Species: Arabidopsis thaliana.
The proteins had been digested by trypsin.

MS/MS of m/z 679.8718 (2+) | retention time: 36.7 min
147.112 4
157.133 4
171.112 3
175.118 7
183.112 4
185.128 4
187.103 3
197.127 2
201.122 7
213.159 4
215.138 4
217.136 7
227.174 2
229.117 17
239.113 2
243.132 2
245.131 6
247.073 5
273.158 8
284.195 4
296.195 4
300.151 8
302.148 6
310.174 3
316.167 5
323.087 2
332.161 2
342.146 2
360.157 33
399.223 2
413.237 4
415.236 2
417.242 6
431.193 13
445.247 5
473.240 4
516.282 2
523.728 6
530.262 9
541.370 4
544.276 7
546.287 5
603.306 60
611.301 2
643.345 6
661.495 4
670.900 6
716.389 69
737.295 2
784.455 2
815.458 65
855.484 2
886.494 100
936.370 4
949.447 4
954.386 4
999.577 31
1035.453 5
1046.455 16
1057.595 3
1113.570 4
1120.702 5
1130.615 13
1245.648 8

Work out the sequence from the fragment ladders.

With m/z 679.8718 and charge 2+, the precursor has a neutral mass of 1357.729 Da.

y ladder, read from the C-terminal end, beginning with water plus a proton (19.018):
y1 175.118: +156.100 = R
y3 417.242: +242.124 = a gap that may be E + L/I, or K + N (this step gives no order)
y4 546.287: +129.045 = E
y5 603.306: +57.019 = G
y6 716.389: +113.083 = L/I
y7 815.458: +99.069 = V
y8 886.494: +71.036 = A
y9 999.577: +113.083 = L/I
y10 1130.615: +131.038 = M
y11 1245.648: +115.033 = D
Subtracting the last y ion from MH+: 113.09 = L/I

Reading the b ions from the N-terminus, with a proton (1.007) as the start:
b2 229.117: +228.110 = a gap that may be D + L/I, or E + V, or M + P (this step gives no order)
b3 360.157: +131.040 = M
b4 473.240: +113.083 = L/I
b5 544.276: +71.036 = A
b6 643.345: +99.069 = V

Together the steps give LDMLAVLGE[gap 242.124]R, with each open stretch written as its mass. Leu and Ile weigh the same, so both are written L.

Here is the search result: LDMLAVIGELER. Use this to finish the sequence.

242.124: LE, 242.127 by calculation
Total: 1357.728 Da calculated, 1357.729 Da from the precursor.

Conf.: 99%
Matched peaks:
157.133 int LA-CO
171.112 int AV
175.118 y1
185.128 int LA
201.122 a2
213.159 int VI
215.138 int EL-CO
217.136 int ML-CO
229.117 b2
243.132 int EL
245.131 int ML
247.073 int DM
284.195 int LAV
300.151 int IGE
316.167 int MLA
332.161 a3
342.146 b3-H2O
360.157 b3
399.223 y7-H2O^2+
413.237 int IGEL
415.236 int MLAV
417.242 y3
431.193 int DMLA
445.247 a4
473.240 b4
516.282 a5
544.276 b5
546.287 y4
603.306 y5
643.345 b6
716.389 y6
815.458 y7
886.494 y8
999.577 y9
1130.615 y10
1245.648 y11